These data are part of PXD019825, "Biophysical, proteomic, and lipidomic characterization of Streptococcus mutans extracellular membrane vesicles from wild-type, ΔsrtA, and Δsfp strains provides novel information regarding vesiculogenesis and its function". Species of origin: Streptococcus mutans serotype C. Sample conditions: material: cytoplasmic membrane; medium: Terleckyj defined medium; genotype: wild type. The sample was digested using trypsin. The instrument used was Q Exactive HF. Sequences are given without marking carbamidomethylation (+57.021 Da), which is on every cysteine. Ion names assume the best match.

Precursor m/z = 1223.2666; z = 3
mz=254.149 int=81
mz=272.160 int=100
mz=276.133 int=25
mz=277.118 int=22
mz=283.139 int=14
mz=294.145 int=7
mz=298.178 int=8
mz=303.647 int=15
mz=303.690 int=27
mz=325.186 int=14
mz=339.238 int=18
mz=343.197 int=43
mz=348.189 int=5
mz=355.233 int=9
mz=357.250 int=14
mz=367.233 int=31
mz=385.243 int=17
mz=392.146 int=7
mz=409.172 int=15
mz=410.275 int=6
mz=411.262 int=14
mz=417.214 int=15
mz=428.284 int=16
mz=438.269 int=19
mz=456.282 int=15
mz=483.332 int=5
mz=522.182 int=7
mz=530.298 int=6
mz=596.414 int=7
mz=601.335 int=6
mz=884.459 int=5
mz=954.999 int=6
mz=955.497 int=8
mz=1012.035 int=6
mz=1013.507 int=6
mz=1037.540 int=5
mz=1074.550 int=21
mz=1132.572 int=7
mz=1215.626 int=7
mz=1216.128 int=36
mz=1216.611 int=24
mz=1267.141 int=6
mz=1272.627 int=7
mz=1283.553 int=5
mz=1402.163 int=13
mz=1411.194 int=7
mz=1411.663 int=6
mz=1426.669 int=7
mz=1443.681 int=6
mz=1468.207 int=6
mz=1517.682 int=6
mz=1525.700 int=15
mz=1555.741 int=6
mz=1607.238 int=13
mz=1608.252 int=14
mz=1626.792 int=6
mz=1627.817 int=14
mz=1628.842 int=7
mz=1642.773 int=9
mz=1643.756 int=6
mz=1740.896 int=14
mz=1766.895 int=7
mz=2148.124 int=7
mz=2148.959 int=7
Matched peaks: 294.145 [y2]; 409.172 [y3]; 1766.895 [y14]; 2148.124 [y17]; 1074.550 [y17^2+]; 1215.626 [y20^2+]; 272.160 [b3]; 385.243 [b4]; 456.282 [b5]; 276.133 [y2-H2O]; 277.118 [y2-NH3]; 392.146 [y3-NH3]; 254.149 [b3-H2O]; 367.233 [b4-H2O]; 438.269 [b5-H2O]; 601.335 [b6-H2O]; 357.250 [a4]; 428.284 [a5]; 283.139 [int PAN]; 343.197 [int ASLA]; 348.189 [int LAY]; 355.233 [int QLL]; 483.332 [int KQLL]; 522.182 [int YDDQ]
Match: LASLAYDDQCTPANPRQPYIEEMKQLLIDQF, 0.90
Chemical formula: C162H251N41O52S2
Share of listed intensity explained: 55%
Species: Streptococcus mutans
Order not shown by the fragments: L1-S3, Y6-T11, P12-N14, P15-Q17, P18-I28, Q30-F31